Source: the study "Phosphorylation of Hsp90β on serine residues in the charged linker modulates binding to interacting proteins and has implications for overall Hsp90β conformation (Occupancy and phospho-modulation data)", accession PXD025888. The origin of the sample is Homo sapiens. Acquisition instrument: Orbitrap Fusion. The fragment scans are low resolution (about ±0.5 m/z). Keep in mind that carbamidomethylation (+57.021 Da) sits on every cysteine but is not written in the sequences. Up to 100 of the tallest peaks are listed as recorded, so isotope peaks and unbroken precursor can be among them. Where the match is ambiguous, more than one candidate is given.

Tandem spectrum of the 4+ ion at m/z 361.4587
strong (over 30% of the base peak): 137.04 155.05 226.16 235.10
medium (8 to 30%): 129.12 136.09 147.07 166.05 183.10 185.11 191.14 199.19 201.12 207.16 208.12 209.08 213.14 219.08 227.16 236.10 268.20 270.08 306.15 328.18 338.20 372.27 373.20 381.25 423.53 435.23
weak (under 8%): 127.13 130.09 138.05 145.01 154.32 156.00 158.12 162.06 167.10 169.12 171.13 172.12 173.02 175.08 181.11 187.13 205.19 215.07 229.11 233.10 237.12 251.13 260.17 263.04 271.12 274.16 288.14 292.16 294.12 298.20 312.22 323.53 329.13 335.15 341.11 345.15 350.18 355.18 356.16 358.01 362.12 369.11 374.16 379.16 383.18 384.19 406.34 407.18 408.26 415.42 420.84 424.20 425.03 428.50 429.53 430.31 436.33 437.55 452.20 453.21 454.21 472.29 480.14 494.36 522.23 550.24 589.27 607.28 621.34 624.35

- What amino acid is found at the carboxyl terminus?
  Lysine, symbol K.

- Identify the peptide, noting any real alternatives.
    PHAFK[+8.0142]PGDLVFAK[+8.0142] (firm)

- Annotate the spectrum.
  155.05 is y1; 226.16 is y2; 373.20 is y3; 472.29 is y4; 235.10 is b2; 306.15 is b3; 453.21 is b4; 589.27 is b5; 372.27 is b7 2+; 137.04 is y1-H2O; 209.08 is y2-NH3; 435.23 is b4-H2O; 207.16 is a2; 374.16 is y3 M+1

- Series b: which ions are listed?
  b2, b3, b4, b5 and b7.

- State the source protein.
  Hepatoma-derived growth factor-related protein 2 (HDGFL2, Q7Z4V5), residues 2 to 14.

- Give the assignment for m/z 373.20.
  The identity of the m/z 373.20 peak is y3: the last 3 residues (FAK), charge 1+.

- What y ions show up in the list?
  y1, y2, y3 and y4.